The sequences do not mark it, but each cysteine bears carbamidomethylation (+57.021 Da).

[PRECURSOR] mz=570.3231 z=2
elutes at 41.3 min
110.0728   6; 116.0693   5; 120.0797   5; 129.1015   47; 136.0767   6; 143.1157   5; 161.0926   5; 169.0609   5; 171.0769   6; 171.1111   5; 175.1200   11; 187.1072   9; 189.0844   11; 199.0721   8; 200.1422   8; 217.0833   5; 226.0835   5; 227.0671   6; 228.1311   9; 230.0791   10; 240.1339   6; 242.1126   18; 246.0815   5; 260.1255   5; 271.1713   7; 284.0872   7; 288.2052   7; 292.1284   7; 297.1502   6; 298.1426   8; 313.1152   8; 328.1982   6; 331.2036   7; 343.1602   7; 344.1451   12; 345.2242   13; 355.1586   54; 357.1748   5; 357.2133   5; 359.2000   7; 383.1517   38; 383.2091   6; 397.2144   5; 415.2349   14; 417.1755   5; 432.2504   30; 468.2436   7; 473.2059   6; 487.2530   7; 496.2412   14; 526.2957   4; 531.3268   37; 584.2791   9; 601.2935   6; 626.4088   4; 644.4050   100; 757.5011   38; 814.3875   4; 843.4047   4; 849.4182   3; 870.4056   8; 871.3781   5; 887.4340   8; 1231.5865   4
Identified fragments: 169.0609 [b2], 171.1111 [internal GI], 175.1200 [y1], 187.1072 [internal VS], 271.1713 [y2-NH3], 284.0872 [b3], 288.2052 [y2], 328.1982 [y3-NH3], 345.2242 [y3], 355.1586 [a4], 357.2133 [internal LVSG], 383.1517 [b4], 415.2349 [y4-NH3], 432.2504 [y4], 468.2436 [a5], 496.2412 [b5], 531.3268 [y5], 626.4088 [y6-H2O], 644.4050 [y6], 757.5011 [y7]
Sequences that fit: {"[-17.0265]-QGDVILVSGIR": "99%"}
Elemental formula: C50H86N14O16
Matched intensity: 55%
Cleavages seen: 9 of 10
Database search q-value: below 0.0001
Protein's organism: Oryctolagus cuniculus

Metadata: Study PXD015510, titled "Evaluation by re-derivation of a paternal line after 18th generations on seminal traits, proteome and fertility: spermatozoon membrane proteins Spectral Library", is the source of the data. The biological material was derived from Oryctolagus cuniculus cuniculus. Sample conditions: strain: paternal line R; material: spermatozoa. The digest was prepared with trypsin. Data were collected on TripleTOF 5600.